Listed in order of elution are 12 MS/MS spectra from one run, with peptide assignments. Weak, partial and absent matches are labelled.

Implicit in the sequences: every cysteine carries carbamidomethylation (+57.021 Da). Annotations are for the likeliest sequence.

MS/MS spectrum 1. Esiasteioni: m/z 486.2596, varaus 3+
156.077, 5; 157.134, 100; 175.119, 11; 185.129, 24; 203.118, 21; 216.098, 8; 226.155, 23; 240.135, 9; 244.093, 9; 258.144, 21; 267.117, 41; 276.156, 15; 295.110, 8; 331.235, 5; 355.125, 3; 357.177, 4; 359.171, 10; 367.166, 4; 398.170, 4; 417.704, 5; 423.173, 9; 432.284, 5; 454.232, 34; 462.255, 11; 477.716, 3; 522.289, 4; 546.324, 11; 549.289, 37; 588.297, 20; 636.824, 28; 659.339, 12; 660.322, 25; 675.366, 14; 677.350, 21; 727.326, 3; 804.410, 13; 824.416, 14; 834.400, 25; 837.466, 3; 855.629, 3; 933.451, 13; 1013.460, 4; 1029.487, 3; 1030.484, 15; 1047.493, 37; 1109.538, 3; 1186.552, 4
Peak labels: 331.235 -> y3 +ALK; 432.284 -> y4 +T; 546.324 -> y5 +N; 675.366 -> y6 +E; 804.410 -> y7 +E; 933.451 -> y8 +E; 1047.493 -> y9 +N; 588.297 -> y10^2 +K; 636.824 -> y11^2 +P; 185.129 -> b2 +AL; 1029.487 -> y9-H2O; 157.134 -> a2; 216.098 -> NT internal; 226.155 -> PK internal; 244.093 -> NE internal; 727.326 -> PKNEEE internal
Rank 1: ALPKNEEENTALK
Chance of being right: 99%

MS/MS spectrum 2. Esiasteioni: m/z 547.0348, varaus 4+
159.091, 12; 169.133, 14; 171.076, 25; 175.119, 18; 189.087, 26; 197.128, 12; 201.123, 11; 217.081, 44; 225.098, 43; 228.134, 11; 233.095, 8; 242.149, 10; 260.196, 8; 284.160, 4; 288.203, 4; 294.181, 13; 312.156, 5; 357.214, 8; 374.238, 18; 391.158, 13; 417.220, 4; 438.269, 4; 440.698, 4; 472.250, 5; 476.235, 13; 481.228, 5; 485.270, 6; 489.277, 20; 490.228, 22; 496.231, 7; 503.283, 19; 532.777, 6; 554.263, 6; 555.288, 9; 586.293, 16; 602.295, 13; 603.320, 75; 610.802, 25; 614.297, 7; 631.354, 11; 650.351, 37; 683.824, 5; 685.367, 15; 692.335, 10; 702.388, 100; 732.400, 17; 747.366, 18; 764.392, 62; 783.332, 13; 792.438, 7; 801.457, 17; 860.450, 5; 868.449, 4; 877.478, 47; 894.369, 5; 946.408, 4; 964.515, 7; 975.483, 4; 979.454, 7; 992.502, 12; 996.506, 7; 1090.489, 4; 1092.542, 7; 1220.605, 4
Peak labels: 175.119 -> y1 +R; 288.203 -> y2 +L; 489.277 -> y4 +NS; 603.320 -> y5 +N; 702.388 -> y6 +V; 801.457 -> y7 +V; 964.515 -> y8 +Y; 225.098 -> b2 +SH; 554.263 -> b6; 783.332 -> b8 +ND; 440.698 -> b9^2 +P; 979.454 -> b10 +V; 490.228 -> b10^2; 1092.542 -> b11 +L; 1220.605 -> b12 +Q; 610.802 -> b12^2; 692.335 -> b13^2 +Y; 472.250 -> y4-NH3; 586.293 -> y5-NH3; 685.367 -> y6-NH3; 481.228 -> b10-H2O^2; 602.295 -> b12-NH3^2; 683.824 -> b13-NH3^2; 996.506 -> b19-H2O^2; 169.133 -> PV-CO internal; 197.128 -> PV internal; 201.123 -> SL internal; 242.149 -> LQ internal; 312.156 -> DPV internal; 438.269 -> PVLQ internal
Rank 1: SHSGGKNDPVLQYVVNNSLR as its M+1 isotope
Chance of being right: 99%

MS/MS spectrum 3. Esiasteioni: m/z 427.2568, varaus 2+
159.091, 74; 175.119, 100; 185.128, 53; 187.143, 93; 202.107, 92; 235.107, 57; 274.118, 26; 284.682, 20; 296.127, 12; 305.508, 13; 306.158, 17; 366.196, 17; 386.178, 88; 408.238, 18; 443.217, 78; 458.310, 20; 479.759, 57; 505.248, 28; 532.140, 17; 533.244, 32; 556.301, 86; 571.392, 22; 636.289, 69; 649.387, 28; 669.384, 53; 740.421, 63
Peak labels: 175.119 -> y1 +R; 306.158 -> y2 +M; 443.217 -> y3 +H; 556.301 -> y4 +L; 669.384 -> y5 +L; 740.421 -> y6 +A; 185.128 -> b2 +IA
Rank 1: IALLHMR
Chance of being right: 99%

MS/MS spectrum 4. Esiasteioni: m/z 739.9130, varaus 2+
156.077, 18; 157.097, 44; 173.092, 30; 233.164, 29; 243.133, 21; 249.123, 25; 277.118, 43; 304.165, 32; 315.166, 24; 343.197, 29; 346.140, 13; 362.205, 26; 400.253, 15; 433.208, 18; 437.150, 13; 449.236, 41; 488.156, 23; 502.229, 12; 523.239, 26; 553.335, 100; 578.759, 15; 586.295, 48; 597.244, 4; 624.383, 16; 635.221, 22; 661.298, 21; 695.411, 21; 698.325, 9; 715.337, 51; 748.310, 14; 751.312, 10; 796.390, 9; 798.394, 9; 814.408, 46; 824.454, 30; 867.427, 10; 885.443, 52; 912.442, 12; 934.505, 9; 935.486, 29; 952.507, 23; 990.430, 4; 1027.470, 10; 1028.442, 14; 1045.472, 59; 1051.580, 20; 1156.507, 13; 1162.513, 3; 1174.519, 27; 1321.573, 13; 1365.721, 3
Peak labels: 343.197 -> y3 +VD(-h2o)K; 553.335 -> y5 +PL; 695.411 -> y7 +AA; 824.454 -> y8 +E; 952.507 -> y9 +Q; 1051.580 -> y10 +V; 1365.721 -> y14; 315.166 -> b4; 934.505 -> y9-H2O; 935.486 -> y9-NH3
Rank 1: IGSGLVQEAAPLVD(-h2o)K
Chance of being right: 85%
Also possible: another sequence or form (15%)

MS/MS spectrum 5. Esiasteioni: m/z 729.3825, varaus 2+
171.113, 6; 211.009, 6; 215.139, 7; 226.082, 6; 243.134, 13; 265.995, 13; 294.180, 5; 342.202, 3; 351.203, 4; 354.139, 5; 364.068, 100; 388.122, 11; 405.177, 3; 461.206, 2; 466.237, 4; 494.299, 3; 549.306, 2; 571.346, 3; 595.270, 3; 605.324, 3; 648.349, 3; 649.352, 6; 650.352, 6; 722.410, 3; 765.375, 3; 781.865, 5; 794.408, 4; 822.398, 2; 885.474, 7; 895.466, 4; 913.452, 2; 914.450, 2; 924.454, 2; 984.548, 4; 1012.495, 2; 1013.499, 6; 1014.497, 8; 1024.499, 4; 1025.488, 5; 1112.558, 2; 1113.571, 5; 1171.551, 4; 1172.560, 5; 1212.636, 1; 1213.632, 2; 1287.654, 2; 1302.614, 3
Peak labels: 294.180 -> y2 +FK; 494.299 -> y4 +SI; 722.410 -> y6 +LN(deam); 885.474 -> y7 +Y; 984.548 -> y8 +V; 1113.571 -> y9 +E; 1287.654 -> y11 +SS; 171.113 -> b2 +VA
Rank 1: VASSEVYLN(deam)SIFK
Chance of being right: 85%
Also possible: another sequence or form (15%)

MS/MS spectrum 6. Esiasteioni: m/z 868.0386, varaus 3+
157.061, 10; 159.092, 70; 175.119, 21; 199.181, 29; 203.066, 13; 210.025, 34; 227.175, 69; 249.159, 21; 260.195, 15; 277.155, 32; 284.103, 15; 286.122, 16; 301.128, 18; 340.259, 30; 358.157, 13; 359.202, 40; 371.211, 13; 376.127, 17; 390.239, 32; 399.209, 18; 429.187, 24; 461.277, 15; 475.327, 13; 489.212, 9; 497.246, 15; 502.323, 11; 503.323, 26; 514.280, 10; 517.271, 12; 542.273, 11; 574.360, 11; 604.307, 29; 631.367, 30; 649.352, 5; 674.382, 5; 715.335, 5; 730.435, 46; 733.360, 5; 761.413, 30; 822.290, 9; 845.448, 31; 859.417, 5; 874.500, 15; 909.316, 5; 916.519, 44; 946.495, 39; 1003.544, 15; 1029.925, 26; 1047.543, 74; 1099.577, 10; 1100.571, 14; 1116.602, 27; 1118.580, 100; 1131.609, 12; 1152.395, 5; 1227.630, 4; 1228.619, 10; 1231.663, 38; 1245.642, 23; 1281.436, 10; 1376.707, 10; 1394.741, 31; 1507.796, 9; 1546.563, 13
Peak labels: 260.195 -> y2 +LK; 502.323 -> y4 +EL; 631.367 -> y5 +E; 730.435 -> y6 +V; 916.519 -> y7 +W; 1131.609 -> y9 +SQ; 203.066 -> b2 +SD; 514.280 -> y8-NH3^2; 159.092 -> imm. W; 503.323 -> y4 13C
Rank 1: SDNDESCKSSDDESQWVEELLK as its M+2 isotope
Chance of being right: 90%

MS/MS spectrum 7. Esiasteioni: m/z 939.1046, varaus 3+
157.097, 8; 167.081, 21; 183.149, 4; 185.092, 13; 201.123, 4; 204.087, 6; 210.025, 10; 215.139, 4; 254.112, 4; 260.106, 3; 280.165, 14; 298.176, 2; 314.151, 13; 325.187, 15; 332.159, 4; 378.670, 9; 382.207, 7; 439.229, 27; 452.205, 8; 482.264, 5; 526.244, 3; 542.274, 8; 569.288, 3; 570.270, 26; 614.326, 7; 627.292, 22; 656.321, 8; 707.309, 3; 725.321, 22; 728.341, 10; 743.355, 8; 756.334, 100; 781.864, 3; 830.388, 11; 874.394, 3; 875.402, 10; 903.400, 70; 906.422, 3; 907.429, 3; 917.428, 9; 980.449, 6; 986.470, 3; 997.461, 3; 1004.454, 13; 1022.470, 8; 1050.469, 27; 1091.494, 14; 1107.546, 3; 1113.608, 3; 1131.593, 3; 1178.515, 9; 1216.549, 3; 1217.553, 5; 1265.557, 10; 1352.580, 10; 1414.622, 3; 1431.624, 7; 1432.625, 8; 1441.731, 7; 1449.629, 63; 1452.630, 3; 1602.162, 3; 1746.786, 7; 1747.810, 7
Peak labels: 439.229 -> y7^2; 569.288 -> y9^2 +M(ox)L; 201.123 -> b2 +VT; 298.176 -> b3 +P; 482.264 -> b5 +PS; 1050.469 -> y18-H2O^2; 280.165 -> b3-H2O
Rank 1: VTPPSQSCN(deam)TTVDTSTM(ox)LSRCSVLR as its M+1 isotope
Chance of being right: 30%
Also possible: VTPPSQ(deam)SCNTTVDTSTM(ox)LSRCSVLR as its M+1 isotope (10%); VTPPSQSCNTTVDTSTM(ox)LSRCSVLR as its M+2 isotope (5%); another sequence or form (55%)
The 1 Da shift has two readings: isotope or deamidation.

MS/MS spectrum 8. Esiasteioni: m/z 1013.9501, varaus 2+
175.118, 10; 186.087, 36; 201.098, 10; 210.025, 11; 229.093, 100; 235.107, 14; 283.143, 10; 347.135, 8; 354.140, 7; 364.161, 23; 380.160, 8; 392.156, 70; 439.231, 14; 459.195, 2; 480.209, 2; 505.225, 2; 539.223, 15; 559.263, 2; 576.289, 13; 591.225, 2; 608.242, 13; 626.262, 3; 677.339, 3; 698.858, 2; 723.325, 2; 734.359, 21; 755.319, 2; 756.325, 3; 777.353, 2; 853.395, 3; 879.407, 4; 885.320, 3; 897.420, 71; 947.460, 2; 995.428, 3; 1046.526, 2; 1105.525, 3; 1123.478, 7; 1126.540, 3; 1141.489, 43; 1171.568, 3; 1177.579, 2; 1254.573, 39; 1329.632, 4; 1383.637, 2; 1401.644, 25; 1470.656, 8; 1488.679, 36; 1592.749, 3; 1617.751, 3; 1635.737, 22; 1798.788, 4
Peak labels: 175.118 -> y1 +R; 439.231 -> y3 +YT; 576.289 -> y4 +H; 677.339 -> y5 +T; 734.359 -> y6 +G; 897.420 -> y7 +Y; 1141.489 -> y9 +ED; 1254.573 -> y10 +L; 1401.644 -> y11 +F; 1488.679 -> y12 +S; 1635.737 -> y13 +F; 1798.788 -> y14 +Y; 229.093 -> b2 +(carb)-GQ; 392.156 -> b3 +Y; 539.223 -> b4 +F; 626.262 -> b5 +S; 559.263 -> y4-NH3; 879.407 -> y7-H2O; 995.428 -> y8-NH3; 1123.478 -> y9-H2O; 1383.637 -> y11-H2O; 1470.656 -> y12-H2O; 608.242 -> b5-H2O; 755.319 -> b6-H2O; 201.098 -> a2; 364.161 -> a3; 235.107 -> FS internal; 459.195 -> YGTH internal; 505.225 -> FLED internal
Rank 1: (carb)-GQYFSFLEDYGTHYTR
Chance of being right: 90%

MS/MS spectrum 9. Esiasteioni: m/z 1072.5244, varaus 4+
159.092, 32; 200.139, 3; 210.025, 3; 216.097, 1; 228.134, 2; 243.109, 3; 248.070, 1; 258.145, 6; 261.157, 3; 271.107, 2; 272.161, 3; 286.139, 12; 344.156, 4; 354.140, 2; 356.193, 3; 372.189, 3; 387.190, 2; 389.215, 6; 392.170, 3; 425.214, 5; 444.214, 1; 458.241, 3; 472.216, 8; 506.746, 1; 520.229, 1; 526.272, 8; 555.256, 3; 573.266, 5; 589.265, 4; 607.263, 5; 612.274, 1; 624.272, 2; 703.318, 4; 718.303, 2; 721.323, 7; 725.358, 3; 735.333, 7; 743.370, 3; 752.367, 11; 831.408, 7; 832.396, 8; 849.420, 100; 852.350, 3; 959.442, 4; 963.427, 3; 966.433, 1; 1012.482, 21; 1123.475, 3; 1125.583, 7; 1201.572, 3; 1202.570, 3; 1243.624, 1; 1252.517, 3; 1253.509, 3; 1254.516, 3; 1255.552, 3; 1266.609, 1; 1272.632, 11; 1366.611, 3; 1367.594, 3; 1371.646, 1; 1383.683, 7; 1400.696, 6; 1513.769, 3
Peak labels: 261.157 -> y2 +NK; 389.215 -> y3 +Q; 526.272 -> y4 +H; 752.367 -> y6 +PE; 849.420 -> y7 +P; 425.214 -> y7^2; 1012.482 -> y8 +Y; 506.746 -> y8^2; 1125.583 -> y9 +L; 1272.632 -> y10 +F; 1400.696 -> y11 +Q; 1513.769 -> y12 +I; 458.241 -> b4; 1266.609 -> b22^2; 372.189 -> y3-NH3; 735.333 -> y6-NH3; 831.408 -> y7-H2O; 832.396 -> y7-NH3; 1383.683 -> y11-NH3; 200.139 -> NI-CO internal; 216.097 -> NT internal; 228.134 -> NI internal; 243.109 -> QN internal; 272.161 -> TGL internal; 344.156 -> NTQ internal; 356.193 -> QNI internal; 703.318 -> PPEHQN internal; 159.092 -> imm. W
Rank 1: GIWTGLITCLKPCTVDEQLMNTQNIQFLYPPEHQNK
Chance of being right: 90%

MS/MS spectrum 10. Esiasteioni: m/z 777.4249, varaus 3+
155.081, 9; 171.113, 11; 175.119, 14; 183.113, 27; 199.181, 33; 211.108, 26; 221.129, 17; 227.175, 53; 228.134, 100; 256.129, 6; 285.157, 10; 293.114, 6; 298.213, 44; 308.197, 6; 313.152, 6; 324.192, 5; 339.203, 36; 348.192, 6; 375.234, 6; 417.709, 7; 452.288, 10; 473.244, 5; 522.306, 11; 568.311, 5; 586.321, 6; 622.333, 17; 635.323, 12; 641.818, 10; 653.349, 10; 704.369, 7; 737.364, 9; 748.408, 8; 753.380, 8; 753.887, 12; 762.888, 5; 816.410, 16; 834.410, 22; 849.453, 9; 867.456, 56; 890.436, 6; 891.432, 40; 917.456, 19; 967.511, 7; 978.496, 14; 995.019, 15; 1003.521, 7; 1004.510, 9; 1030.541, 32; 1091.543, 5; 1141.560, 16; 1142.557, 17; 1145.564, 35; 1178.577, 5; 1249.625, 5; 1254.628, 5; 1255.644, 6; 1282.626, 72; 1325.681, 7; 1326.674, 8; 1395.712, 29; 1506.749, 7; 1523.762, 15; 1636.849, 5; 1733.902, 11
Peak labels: 704.369 -> y6; 1030.541 -> y18^2; 171.113 -> b2 +VA; 452.288 -> b5 +PLA
Rank 1: VAPLAENLQSELTTRAQMVQK as its M+3 isotope
Chance of being right: 35%
Also possible: another sequence or form (65%)

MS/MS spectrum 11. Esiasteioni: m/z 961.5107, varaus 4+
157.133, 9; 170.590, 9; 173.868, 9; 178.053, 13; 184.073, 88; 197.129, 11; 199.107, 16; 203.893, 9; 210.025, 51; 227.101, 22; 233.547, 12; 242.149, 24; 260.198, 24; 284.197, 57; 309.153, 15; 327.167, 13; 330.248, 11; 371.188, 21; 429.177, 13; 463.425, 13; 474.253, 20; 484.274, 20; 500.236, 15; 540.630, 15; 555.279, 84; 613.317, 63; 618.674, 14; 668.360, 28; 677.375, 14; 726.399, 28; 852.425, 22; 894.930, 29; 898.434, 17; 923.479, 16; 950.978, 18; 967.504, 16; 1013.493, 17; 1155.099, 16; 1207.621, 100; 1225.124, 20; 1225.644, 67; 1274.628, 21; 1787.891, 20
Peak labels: 260.198 -> y2 +IK; 1207.621 -> y11; 1225.124 -> y22^2; 242.149 -> b2 +IQ; 371.188 -> b3 +E; 484.274 -> b4 +I; 613.317 -> b5 +E; 726.399 -> b6 +I; 284.197 -> ILG internal; 309.153 -> PTQ-H2O internal; 327.167 -> PTQ internal; 500.236 -> QEIE internal; 668.360 -> PTQLDI internal
Rank 1: IQEIEIPTQLDIPEFTILGFHTVPATTISFDDIK as its M+1 isotope
Chance of being right: 60%
Also possible: another sequence or form (40%)

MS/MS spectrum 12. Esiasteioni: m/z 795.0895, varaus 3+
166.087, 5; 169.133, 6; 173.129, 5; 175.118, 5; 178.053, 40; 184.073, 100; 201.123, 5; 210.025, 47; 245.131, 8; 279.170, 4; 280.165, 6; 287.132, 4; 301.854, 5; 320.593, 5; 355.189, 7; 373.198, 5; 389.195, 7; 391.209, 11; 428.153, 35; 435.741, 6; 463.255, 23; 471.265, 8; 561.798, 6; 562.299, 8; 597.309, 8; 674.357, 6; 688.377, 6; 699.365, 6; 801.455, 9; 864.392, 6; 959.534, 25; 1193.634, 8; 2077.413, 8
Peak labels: 166.087 -> y1 +F; 279.170 -> y2 +L; 463.255 -> y4 +PS; 688.377 -> b6; 801.455 -> b7 +I; 959.534 -> b9 +SA; 561.798 -> b10^2 +Y; 1193.634 -> b11 +A; 597.309 -> b11^2; 435.741 -> b8-H2O^2; 471.265 -> b9-H2O^2; 562.299 -> b10^2 13C
Rank 1: RPYSLAISAYALSLVDEAPSLF
Chance of being right: 90%

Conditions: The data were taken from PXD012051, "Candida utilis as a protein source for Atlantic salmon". The sample originates from Salmo salar. Atlantic salmon were fed a fishmeal control diet or diets with soybean meal and/or Candida utilis yeast to study distal intestine responses and plasma proteome changes. Plasma from four fish per diet (fishmeal, soybean meal, soybean meal plus 200 g/kg C. utilis, fishmeal plus 200 g/kg C. utilis) was sampled after 30 days of feeding and analysed by label-free proteomics. Recorded for this sample: material: blood plasma. The sample was digested using trypsin. Spectra were acquired on Q Exactive.